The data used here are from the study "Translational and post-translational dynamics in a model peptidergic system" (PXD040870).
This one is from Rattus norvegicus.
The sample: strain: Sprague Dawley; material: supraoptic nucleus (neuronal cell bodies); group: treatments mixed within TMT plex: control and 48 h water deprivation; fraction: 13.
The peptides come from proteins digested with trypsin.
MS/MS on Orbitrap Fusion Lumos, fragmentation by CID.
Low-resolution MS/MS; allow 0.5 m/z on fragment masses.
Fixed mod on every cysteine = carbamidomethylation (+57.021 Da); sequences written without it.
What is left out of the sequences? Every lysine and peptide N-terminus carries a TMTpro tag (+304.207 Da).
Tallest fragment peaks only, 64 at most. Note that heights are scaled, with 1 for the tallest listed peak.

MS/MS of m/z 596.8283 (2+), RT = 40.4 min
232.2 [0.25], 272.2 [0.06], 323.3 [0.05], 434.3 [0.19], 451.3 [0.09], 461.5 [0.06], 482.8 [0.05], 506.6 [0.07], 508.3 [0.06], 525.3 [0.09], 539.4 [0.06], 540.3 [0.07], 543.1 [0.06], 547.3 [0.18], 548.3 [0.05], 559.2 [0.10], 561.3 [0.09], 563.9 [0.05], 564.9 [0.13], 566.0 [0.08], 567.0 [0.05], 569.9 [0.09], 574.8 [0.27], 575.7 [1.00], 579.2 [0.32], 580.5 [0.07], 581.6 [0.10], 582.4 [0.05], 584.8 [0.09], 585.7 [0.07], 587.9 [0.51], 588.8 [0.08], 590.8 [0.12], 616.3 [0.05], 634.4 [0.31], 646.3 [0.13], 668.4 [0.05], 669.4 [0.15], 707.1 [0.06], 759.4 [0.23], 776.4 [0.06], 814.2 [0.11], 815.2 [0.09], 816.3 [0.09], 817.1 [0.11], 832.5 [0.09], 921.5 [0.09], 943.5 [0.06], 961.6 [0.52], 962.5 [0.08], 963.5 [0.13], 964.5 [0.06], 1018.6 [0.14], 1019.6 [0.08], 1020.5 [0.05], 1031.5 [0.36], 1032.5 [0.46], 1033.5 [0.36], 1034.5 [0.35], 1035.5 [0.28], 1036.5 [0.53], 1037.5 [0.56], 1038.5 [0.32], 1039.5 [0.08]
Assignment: ELSPTEGR
Conf.: almost certain, 99%
Mods: only the fixed ones | Calculated mass: 1191.6420 Da | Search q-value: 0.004 | Protein match: Hect domain and RLD 3 (Predicted), isoform CRA_a (Herc3, A6K140) | Residues: 829-836 | Taxon: Rattus norvegicus | Precursor neutral mass: 1191.642 Da
Peak identities: {"232.2": "y2", "434.3": "b1", "547.3": "b2", "548.3": "b2 iso1", "559.2": "y5", "587.9": "parent-18^2", "616.3": "b3-18", "634.4": "b3", "646.3": "y6", "759.4": "y7", "832.5": "b5", "943.5": "b6-18", "961.6": "b6", "962.5": "b6 iso1", "1018.6": "b7", "1019.6": "b7 iso1"}